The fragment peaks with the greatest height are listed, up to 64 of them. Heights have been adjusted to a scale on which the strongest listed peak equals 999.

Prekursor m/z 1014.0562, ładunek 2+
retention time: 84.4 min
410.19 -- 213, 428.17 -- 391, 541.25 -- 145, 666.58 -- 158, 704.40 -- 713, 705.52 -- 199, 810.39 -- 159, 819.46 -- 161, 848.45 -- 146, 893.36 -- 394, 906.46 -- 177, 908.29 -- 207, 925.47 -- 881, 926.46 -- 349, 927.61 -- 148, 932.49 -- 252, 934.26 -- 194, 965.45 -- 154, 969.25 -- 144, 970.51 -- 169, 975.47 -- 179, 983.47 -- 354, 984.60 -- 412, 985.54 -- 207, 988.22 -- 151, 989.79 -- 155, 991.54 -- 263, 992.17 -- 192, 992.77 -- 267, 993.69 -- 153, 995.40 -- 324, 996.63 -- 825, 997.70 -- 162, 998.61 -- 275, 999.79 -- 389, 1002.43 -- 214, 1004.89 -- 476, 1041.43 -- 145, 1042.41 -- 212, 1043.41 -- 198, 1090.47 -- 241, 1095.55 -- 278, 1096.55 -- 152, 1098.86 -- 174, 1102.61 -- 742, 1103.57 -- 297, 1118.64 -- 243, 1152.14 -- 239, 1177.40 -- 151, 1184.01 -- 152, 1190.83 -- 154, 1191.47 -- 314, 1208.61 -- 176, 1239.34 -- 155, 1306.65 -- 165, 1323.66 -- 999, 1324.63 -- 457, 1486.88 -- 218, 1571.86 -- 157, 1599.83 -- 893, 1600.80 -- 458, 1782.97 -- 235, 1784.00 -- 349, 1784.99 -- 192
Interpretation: NRGVQAALDAVLDYLPSPK - 99%
Mods: none; Mass error: +6.5 ppm; Bonds covered: 10 of 18; Observed mass: 2026.098 Da
Peak assignments:
b4-NH3 or y4-H2O 410.19
y4 428.17
y5 541.25
y6 704.40
y6 isotope 705.52
b8 810.39
y7 819.46
b9 925.47
b9 isotope 926.46
y8 932.49
b10 996.63
b10 isotope 997.70
prec-H2O^2+ 1004.89
b11 1095.55
b11 isotope 1096.55
y10 1102.61
y10 isotope 1103.57
b12 1208.61
b13-NH3 1306.65
b13 1323.66
b13 isotope 1324.63
b14 1486.88
a15 1571.86
b15 1599.83
y15 1600.80
b17 1784.00
b17 isotope 1784.99

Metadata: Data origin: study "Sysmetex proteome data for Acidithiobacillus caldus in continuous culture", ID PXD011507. Derived from Acidithiobacillus caldus. Recorded for this sample: strain: DSM 8584; genome: GCF_000175575.2; setting: axenic continuous culture, 38 °C; medium: Mackintosh basal salt medium with 5 mM potassium tetrathionate, pH 2.0. enzyme=trypsin. Spectra were acquired by CID fragmentation; the instrument was LTQ Orbitrap Elite. MS2 resolution: low (0.5 m/z tolerance).